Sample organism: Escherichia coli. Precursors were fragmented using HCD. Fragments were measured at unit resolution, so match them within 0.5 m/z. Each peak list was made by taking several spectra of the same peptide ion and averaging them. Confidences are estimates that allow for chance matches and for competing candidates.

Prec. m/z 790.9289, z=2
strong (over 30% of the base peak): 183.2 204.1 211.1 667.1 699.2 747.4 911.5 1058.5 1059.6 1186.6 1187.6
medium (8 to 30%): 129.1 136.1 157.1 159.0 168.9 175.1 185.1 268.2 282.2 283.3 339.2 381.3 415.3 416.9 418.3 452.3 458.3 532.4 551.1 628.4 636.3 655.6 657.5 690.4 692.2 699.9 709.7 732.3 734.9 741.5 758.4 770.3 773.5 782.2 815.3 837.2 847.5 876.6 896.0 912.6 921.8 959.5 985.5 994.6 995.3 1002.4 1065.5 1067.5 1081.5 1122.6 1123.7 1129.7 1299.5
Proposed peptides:
#1 LAPIGAFGAM[+15.9949]AFTIGK - near certain, 99%
Mods: oxidation on M10
Formula: C74H117N17O19S
Cleavages seen: 9 of 15
Protein: Aerobic C4-dicarboxylate transport protein (dctA, P0A830)
Species: Escherichia coli
Matched peaks:
  204.1 y2 +GK
  418.3 y4 +TI
  636.3 y6 +AF
  911.5 y9 +GAM[+15.9949]
  1058.5 y10 +F
  1129.7 y11 +A
  1186.6 y12 +G
  1299.5 y13 +I
  699.2 y14++ +P
  185.1 b2 +LA
  282.2 b3 +P
  452.3 b5 +IG
  129.1 y1-H2O
  157.1 a2
  782.2 prec-H2O++
  912.6 y9 isotope
  1059.6 y10 isotope